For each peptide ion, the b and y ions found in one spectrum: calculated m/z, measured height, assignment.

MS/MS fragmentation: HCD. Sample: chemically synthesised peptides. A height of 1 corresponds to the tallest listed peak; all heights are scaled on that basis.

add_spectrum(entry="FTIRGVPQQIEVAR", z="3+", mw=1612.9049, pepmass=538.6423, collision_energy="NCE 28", mz=[175.119, 246.156, 249.123, 294.179, 337.703, 345.224, 358.208, 386.229, 422.238, 450.259, 470.764, 474.267, 514.288, 518.309, 570.830, 575.330, 587.351, 626.860, 674.398, 683.402, 715.410, 733.926, 771.451, 843.468, 899.510, 940.521, 1027.568, 1140.652], ab=[0.051, 0.060, 0.052, 0.049, 0.045, 0.157, 0.020, 0.184, 0.016, 0.182, 0.366, 0.711, 0.248, 0.032, 0.055, 0.021, 0.668, 0.022, 1.000, 0.133, 0.456, 0.069, 0.005, 0.063, 0.247, 0.061, 0.143, 0.003], label=["y_1", "y_2", "b_2", "y_5^2", "b_6^2", "y_3", "y_6^2", "b_7^2", "y_7^2", "b_8^2", "y_8^2", "y_4", "b_9^2", "b_4", "b_10^2", "b_5", "y_5", "y_11^2", "b_6", "y_12^2", "y_6", "y_13^2", "b_7", "y_7", "b_8", "y_8", "b_9", "b_10"])

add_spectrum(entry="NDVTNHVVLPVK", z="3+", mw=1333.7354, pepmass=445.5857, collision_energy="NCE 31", mz=[147.113, 172.121, 230.077, 246.181, 329.146, 343.234, 396.261, 453.282, 456.318, 503.806, 553.340, 555.386, 610.854, 654.455, 791.514, 905.557, 1006.604], ab=[0.782, 0.026, 0.418, 0.097, 0.097, 1.000, 0.531, 0.372, 0.446, 0.903, 0.332, 0.341, 0.179, 0.369, 0.197, 0.041, 0.034], label=["y_1", "y_3^2", "b_2", "y_2", "b_3", "y_3", "y_7^2", "y_8^2", "y_4", "y_9^2", "y_10^2", "y_5", "y_11^2", "y_6", "y_7", "y_8", "y_9"])

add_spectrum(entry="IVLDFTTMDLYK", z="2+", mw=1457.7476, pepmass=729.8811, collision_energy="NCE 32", mz=[147.113, 213.160, 310.176, 423.260, 538.287, 669.328, 770.375, 871.423, 1018.491, 1133.518, 1246.602, 1345.671], ab=[0.103, 0.971, 0.193, 0.117, 0.107, 0.173, 0.232, 0.389, 0.394, 0.568, 1.000, 0.157], label=["y_1", "b_2", "y_2", "y_3", "y_4", "y_5", "y_6", "y_7", "y_8", "y_9", "y_10", "y_11"])